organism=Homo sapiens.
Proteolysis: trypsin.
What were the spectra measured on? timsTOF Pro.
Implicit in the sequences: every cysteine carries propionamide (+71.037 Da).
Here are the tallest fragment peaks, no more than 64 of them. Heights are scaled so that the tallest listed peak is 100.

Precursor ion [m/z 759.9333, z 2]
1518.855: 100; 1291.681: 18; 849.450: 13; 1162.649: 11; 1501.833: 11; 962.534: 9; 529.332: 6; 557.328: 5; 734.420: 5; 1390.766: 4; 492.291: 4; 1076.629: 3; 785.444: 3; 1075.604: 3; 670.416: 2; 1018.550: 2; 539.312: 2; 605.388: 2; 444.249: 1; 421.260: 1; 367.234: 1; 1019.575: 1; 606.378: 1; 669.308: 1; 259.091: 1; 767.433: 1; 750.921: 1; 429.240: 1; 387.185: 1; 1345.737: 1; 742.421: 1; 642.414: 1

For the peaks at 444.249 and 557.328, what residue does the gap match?
The peaks are 113.079 apart, matching leucine or isoleucine (L/I) with residue mass 113.084.

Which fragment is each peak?
y3 +FVR	421.260
y4 +A	492.291
y5 +L	605.388
y6 +E	734.420
y7 +D	849.450
y8 +L	962.534
y9 +L	1075.604
y10 +S	1162.649
y11 +E	1291.681
y12 +V	1390.766
b4	444.249
b5 +L	557.328
b6 +L	670.416
b7 +D	785.444
b5-H2O	539.312
b7-H2O	767.433
a5	529.332
precursor-H2O 2+	750.921
precursor	1518.855

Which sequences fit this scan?
KVESLLDELAFVR
Match confidence: secure
Also possible: none found

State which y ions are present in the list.
y3, y4, y5, y6, y7, y8, y9, y10, y11 and y12.

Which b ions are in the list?
b4, b5, b6 and b7.

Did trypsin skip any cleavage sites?
Yes; the enzyme missed 1, after K1.